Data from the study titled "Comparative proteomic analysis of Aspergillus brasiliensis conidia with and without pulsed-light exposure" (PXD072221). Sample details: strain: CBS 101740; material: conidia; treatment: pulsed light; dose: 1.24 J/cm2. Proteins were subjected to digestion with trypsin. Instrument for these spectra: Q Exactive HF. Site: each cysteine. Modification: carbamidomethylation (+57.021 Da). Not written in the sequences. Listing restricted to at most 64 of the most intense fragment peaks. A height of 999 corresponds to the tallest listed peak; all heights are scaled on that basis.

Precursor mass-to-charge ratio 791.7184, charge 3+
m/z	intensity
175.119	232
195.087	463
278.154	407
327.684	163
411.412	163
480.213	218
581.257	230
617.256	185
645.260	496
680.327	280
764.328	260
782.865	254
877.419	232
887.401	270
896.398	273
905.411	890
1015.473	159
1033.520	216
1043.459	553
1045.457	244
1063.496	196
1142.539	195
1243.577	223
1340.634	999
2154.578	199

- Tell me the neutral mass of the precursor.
  2372.133 Da, which is the difference m/z − 1.00728 multiplied by 3.

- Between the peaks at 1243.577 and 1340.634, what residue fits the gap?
  The residue mass of proline (P) is 97.053, which matches the gap of 97.057.

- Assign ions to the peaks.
  278.154 y(2) | 480.213 y(4) | 581.257 y(5) | 680.327 y(6) | 896.398 y(8) | 1043.459 y(9) | 1142.539 y(10) | 1243.577 y(11) | 1340.634 y(12) | 195.087 b(2) | 645.260 b(6) | 905.411 b(8) | 1033.520 b(9) | 887.401 b(8)-H2O | 877.419 a(8)

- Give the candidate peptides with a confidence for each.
  1. HGTEGYFIKPTVFTDVTSDMK [high]